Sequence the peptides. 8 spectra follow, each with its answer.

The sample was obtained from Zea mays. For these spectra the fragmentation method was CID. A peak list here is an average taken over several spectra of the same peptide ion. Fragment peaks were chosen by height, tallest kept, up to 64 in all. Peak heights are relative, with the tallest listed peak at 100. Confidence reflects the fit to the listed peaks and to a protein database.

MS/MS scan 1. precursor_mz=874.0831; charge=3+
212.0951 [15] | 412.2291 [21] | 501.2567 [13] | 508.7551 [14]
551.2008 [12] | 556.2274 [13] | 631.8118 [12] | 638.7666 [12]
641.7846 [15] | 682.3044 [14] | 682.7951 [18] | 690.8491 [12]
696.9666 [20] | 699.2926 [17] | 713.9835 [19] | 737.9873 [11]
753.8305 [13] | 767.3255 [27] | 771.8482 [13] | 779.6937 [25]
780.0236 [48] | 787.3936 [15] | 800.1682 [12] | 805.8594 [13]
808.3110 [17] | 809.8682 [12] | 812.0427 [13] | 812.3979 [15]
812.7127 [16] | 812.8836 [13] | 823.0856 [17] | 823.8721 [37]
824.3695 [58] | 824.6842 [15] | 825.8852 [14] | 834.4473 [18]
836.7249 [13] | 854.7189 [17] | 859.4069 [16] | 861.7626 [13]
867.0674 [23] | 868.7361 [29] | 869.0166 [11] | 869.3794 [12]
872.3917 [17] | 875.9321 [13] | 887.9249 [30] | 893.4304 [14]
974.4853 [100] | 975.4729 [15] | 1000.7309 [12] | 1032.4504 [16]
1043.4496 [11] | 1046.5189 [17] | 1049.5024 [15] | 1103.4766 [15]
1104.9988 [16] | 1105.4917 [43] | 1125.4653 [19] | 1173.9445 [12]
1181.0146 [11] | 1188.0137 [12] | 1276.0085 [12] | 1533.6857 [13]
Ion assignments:
| m/z | ion |
|---|---|
| 412.2291 | b3 |
| 767.3255 | b14²⁺ |
| 779.6937 | y22³⁺ |
| 780.0236 | y22³⁺ iso1 |
| 812.0427 | y23³⁺ |
| 823.8721 | b15²⁺ |
| 824.3695 | b15²⁺ iso1 |
| 872.3917 | b16²⁺ |
| 974.4853 | y9 |
| 975.4729 | y9 iso1 |
| 1104.9988 | y21²⁺ |
| 1181.0146 | b22²⁺ |
Proposed peptide: WPKPDADADADVDHLPASDC[Carbamidomethyl]AIIK (probable, 90%)
Calculated monoisotopic mass: 2619.2275 Da | Explained intensity: 32% | Residues whose order the peaks leave open: P4-H14, A17-I22, I23-K24

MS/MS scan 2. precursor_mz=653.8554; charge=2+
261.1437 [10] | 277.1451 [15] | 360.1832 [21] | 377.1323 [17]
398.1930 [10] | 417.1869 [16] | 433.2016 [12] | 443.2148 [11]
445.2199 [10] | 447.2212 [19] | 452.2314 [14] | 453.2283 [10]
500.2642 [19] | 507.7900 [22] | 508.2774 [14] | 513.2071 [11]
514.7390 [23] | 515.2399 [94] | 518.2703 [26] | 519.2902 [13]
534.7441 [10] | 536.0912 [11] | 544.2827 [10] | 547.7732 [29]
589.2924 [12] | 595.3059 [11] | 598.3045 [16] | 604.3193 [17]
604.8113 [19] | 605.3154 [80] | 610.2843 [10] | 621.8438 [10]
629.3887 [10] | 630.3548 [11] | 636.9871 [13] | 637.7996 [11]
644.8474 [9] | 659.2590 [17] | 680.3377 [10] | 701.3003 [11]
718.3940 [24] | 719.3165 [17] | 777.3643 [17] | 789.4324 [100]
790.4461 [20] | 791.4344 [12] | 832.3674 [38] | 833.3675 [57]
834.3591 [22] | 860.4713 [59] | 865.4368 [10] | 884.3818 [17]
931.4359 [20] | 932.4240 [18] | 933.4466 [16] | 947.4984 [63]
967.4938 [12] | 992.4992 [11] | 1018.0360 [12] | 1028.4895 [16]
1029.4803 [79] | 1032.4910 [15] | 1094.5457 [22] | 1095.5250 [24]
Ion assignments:
| m/z | ion |
|---|---|
| 360.1832 | b3 |
| 447.2212 | b4 |
| 500.2642 | b5-H2O |
| 518.2703 | b5 |
| 547.7732 | y10²⁺ |
| 589.2924 | b6 |
| 595.3059 | y11-H2O²⁺ |
| 604.3193 | y11²⁺ |
| 604.8113 | y11²⁺ iso1 |
| 605.3154 | y5 |
| 621.8438 | precursor-CH4SO²⁺ |
| 644.8474 | precursor-H2O²⁺ |
| 718.3940 | y6 |
| 789.4324 | b8 |
| 790.4461 | b8 iso1 |
| 860.4713 | y8 |
| 947.4984 | y9 |
| 1094.5457 | y10 |
Proposed peptide: VLM[Oxidation]SAALSTELR (confident, 99%)
Calculated monoisotopic mass: 1305.6962 Da | Explained intensity: 40% | Residues whose order the peaks leave open: T9-R12

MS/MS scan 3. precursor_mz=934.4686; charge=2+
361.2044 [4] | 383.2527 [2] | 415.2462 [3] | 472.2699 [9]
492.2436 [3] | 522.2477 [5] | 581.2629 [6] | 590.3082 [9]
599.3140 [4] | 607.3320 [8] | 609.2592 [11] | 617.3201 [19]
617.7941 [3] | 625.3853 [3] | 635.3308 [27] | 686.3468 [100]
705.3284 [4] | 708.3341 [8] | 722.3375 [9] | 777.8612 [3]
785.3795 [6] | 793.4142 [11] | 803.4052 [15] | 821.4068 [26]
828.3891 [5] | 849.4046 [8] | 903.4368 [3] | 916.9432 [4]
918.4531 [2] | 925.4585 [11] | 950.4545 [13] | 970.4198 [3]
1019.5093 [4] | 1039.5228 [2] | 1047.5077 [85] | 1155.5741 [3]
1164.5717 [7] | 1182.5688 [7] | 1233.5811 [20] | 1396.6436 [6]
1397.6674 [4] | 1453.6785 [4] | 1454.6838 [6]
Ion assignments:
| m/z | ion |
|---|---|
| 361.2044 | y3 |
| 415.2462 | b4 |
| 472.2699 | b5 |
| 492.2436 | y4 |
| 607.3320 | a6 |
| 617.3201 | b6-H2O |
| 635.3308 | b6 |
| 686.3468 | y6 |
| 777.8612 | y13²⁺ |
| 793.4142 | a7 |
| 803.4052 | b7-H2O |
| 821.4068 | b7 |
| 828.3891 | y14²⁺ |
| 849.4046 | y7 |
| 918.4531 | b8 |
| 925.4585 | precursor-H2O²⁺ |
| 950.4545 | y8 |
| 1019.5093 | b9 |
| 1047.5077 | y9 |
| 1164.5717 | b10-H2O |
| 1182.5688 | b10 |
| 1233.5811 | y10 |
| 1396.6436 | y11 |
| 1397.6674 | y11 iso1 |
| 1453.6785 | y12 |
| 1454.6838 | y12 iso1 |
Proposed peptide: VLTTGYWPTYPPMDVK (confident, 99%)
Calculated monoisotopic mass: 1866.9226 Da | Explained intensity: 83% | Residues whose order the peaks leave open: V1-L2, D14-K16

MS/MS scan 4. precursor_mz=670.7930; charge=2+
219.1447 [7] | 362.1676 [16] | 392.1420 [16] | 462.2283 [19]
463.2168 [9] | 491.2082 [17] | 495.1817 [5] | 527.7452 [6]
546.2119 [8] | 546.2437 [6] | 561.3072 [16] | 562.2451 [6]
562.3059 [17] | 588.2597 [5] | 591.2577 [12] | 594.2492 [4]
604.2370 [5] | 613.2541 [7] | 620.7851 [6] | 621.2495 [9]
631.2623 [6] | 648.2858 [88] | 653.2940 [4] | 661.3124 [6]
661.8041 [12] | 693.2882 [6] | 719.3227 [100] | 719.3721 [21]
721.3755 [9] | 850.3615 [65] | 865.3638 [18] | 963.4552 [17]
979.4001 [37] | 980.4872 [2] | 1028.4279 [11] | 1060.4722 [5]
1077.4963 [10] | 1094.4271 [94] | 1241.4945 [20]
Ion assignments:
| m/z | ion |
|---|---|
| 219.1447 | a2 |
| 362.1676 | b3 |
| 392.1420 | int FDE |
| 462.2283 | y4 |
| 463.2168 | a4 |
| 491.2082 | b4 |
| 591.2577 | y5 |
| 604.2370 | b5-H2O |
| 621.2495 | y11²⁺ |
| 631.2623 | y6-NH3 |
| 648.2858 | y6 |
| 693.2882 | b6 |
| 719.3227 | y7 |
| 850.3615 | y8 |
| 979.4001 | y9 |
| 1094.4271 | y10 |
| 1241.4945 | y11 |
Proposed peptide: VFDEMAGEGTER (confident, 99%)
Calculated monoisotopic mass: 1339.5714 Da | Explained intensity: 72% | Residues whose order the peaks leave open: G9-R12

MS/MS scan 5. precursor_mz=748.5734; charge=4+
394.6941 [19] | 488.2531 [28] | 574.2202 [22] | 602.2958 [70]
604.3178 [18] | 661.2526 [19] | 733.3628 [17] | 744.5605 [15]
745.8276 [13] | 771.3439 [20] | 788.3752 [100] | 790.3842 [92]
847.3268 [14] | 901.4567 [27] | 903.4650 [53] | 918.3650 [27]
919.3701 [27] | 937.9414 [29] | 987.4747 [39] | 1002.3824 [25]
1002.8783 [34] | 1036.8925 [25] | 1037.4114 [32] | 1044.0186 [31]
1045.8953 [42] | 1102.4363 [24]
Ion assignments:
| m/z | ion |
|---|---|
| 394.6941 | y6²⁺ |
| 488.2531 | y4 |
| 574.2202 | b5 |
| 602.2958 | y5 |
| 661.2526 | b6 |
| 745.8276 | y13²⁺ |
| 771.3439 | y6-NH3 |
| 788.3752 | y6 |
| 847.3268 | b7 |
| 901.4567 | y7 |
| 918.3650 | b8 |
| 919.3701 | b8 iso1 |
| 1002.3824 | b18²⁺ |
| 1002.8783 | b18²⁺ iso1 |
| 1036.8925 | b19-H2O²⁺ |
| 1037.4114 | b19-H2O²⁺ iso1 |
| 1045.8953 | b19²⁺ |
| 1102.4363 | b10 |
Proposed peptide: TYDGHSWAPSFDHGTDNDSLWNFGHK (probable, 90%)
Calculated monoisotopic mass: 2990.2644 Da | Explained intensity: 66% | Residues whose order the peaks leave open: T1-H5, P9-S10, F11-H13, G14-D18, F23-K26

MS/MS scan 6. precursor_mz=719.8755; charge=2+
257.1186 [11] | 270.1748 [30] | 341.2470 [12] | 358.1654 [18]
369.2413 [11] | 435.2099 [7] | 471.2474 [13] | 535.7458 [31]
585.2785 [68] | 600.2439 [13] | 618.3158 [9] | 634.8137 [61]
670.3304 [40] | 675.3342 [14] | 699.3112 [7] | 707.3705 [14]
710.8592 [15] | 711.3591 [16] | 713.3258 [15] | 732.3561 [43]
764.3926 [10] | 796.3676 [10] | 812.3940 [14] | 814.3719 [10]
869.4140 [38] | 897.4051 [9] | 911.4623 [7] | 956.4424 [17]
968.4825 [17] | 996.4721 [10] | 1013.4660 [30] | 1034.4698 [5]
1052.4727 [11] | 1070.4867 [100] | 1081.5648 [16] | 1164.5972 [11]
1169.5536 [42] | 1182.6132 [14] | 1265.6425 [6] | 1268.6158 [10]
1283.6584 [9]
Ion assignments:
| m/z | ion |
|---|---|
| 257.1186 | y2 |
| 270.1748 | b3 |
| 341.2470 | a4 |
| 358.1654 | y3 |
| 369.2413 | b4 |
| 435.2099 | y8²⁺ |
| 471.2474 | y4 |
| 535.7458 | y11²⁺ |
| 585.2785 | y12²⁺ |
| 618.3158 | y5 |
| 634.8137 | y13²⁺ |
| 670.3304 | y14²⁺ |
| 675.3342 | y6 |
| 707.3705 | b8 |
| 710.8592 | precursor-H2O²⁺ |
| 711.3591 | precursor-NH3²⁺ |
| 732.3561 | y7 |
| 764.3926 | b9 |
| 869.4140 | y8 |
| 956.4424 | y9 |
| 968.4825 | b11 |
| 1013.4660 | y10 |
| 1052.4727 | y11-H2O |
| 1070.4867 | y11 |
| 1081.5648 | b12 |
| 1164.5972 | b13-H2O |
| 1169.5536 | y12 |
| 1182.6132 | b13 |
| 1265.6425 | b14-H2O |
| 1268.6158 | y13 |
| 1283.6584 | b14 |
Proposed peptide: VAVVGGSHGGFLTTH (confident, 99%)
Calculated monoisotopic mass: 1437.7365 Da | Explained intensity: 88% | Residues whose order the peaks leave open: none

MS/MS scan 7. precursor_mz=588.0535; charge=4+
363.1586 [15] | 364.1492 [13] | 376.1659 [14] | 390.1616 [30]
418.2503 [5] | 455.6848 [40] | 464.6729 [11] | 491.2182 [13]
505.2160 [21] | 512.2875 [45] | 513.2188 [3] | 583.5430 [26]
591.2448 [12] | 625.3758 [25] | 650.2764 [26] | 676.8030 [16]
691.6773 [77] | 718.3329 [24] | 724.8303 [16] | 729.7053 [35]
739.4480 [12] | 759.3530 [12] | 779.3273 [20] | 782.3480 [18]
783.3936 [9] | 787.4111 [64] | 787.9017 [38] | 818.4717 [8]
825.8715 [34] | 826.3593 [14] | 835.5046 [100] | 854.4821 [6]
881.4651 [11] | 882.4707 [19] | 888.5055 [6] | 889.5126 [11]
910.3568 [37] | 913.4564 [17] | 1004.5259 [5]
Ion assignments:
| m/z | ion |
|---|---|
| 363.1586 | int TFN |
| 418.2503 | y7²⁺ |
| 512.2875 | y4 |
| 583.5430 | precursor-H2O⁴⁺ |
| 625.3758 | y5 |
| 691.6773 | y17³⁺ |
| 787.4111 | y13²⁺ |
| 787.9017 | y13²⁺ iso1 |
| 818.4717 | y7-NH3 |
| 835.5046 | y7 |
Proposed peptide: YLTFNHPC[Carbamidomethyl]SHEKPLLSHLR (probable, 90%)
Calculated monoisotopic mass: 2348.1848 Da | Explained intensity: 44% | Residues whose order the peaks leave open: Y1-L2, T3-H6, P7-K12, P13-L14, S16-R19

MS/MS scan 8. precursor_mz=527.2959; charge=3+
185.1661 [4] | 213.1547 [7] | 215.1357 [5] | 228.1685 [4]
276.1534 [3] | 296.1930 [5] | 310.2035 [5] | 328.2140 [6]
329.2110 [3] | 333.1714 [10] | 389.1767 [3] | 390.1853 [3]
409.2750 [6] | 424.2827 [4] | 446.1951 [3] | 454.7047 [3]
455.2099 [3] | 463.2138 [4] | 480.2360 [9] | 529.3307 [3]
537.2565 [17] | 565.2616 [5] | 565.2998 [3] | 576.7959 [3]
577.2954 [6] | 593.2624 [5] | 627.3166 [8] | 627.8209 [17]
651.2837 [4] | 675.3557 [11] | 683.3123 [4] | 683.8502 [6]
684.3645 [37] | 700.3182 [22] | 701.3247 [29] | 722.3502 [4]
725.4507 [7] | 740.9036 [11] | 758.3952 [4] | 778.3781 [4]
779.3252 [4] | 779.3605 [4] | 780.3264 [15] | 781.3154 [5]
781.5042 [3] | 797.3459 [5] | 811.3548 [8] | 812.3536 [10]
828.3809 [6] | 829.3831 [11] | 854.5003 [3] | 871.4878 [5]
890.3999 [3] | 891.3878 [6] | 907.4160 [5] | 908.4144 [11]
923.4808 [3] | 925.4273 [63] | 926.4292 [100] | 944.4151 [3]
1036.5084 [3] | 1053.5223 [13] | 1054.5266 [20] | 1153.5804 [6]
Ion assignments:
| m/z | ion |
|---|---|
| 185.1661 | a2 |
| 213.1547 | b2 |
| 215.1357 | int LT |
| 228.1685 | int VK |
| 276.1534 | y2 |
| 329.2110 | int TVK |
| 333.1714 | y3 |
| 409.2750 | b4-H2O |
| 454.7047 | y8-H2O²⁺ |
| 455.2099 | y8-NH3²⁺ |
| 463.2138 | y4-NH3 |
| 480.2360 | y4 |
| 537.2565 | y5 |
| 577.2954 | y10²⁺ |
| 627.8209 | y11²⁺ |
| 675.3557 | y12-H2O²⁺ |
| 683.3123 | y6-NH3 |
| 684.3645 | y12²⁺ |
| 700.3182 | y6 |
| 740.9036 | y13²⁺ |
| 811.3548 | y7-H2O |
| 812.3536 | y7-NH3 |
| 829.3831 | y7 |
| 908.4144 | y8-H2O |
| 926.4292 | y8 |
| 1036.5084 | y9-H2O |
| 1054.5266 | y9 |
| 1153.5804 | y10 |
Proposed peptide: VLLTVKPQ[Deamidated]YGFGEK (confident, 99%)
Calculated monoisotopic mass: 1578.8657 Da | Explained intensity: 58% | Residues whose order the peaks leave open: E13-K14